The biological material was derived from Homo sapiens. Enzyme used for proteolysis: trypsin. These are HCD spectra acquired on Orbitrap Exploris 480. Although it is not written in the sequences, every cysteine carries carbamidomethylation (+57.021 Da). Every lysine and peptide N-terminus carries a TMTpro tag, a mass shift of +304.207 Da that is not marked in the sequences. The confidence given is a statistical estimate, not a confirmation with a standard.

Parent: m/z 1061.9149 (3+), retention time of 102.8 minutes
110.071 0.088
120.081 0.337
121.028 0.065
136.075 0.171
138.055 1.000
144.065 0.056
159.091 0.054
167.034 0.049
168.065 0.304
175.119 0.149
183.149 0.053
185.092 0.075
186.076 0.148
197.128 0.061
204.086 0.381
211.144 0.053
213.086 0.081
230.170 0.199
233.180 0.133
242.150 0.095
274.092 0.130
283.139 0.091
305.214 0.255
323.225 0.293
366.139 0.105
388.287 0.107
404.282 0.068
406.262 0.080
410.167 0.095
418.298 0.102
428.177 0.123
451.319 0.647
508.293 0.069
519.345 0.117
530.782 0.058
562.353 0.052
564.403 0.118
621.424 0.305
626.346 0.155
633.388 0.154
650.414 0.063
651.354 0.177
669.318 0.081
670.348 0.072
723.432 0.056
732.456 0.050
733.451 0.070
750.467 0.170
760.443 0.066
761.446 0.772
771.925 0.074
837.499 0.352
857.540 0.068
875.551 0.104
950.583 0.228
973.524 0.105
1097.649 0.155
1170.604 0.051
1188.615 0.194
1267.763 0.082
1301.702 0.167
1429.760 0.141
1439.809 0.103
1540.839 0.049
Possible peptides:
1. TLNQPDSQLQLTTGN(deam)GLFLSEGLK, 95%
Modified residues: deamidation on N15; Monoisotopic mass: 3182.7320 Da; Share of listed intensity explained: 51%; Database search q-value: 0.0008; Precursor neutral mass: 3182.723 Da; Order not fixed by the main ion series: P5-D6, S7-Q8, L11-T12, G14-N15, G16-L17
Annotated peaks: 761.446 (b4) | 451.319 (y1) | 837.499 (y5) | 120.081 (Imm-F) | 621.424 (y3) | 305.214 (tag ion) | 950.583 (y6) | 1188.615 (b8) | 750.467 (y4) | 1301.702 (b9) | 1097.649 (y7) | 633.388 (b3) | 1429.760 (b10) | 428.177 (QPDS internal) | 564.403 (y2) | 519.345 (b2) | 973.524 (b6) | 1439.809 (y11) | 242.150 (QL internal) | 1267.763 (y9) | 669.318 (PDSQLQ internal) | 213.086 (PD internal) | 406.262 (b1) | 185.092 (PD-CO internal) | 733.451 (a4) | 1170.604 (b8-H2O) | 732.456 (y4-H2O) | 1540.839 (y12)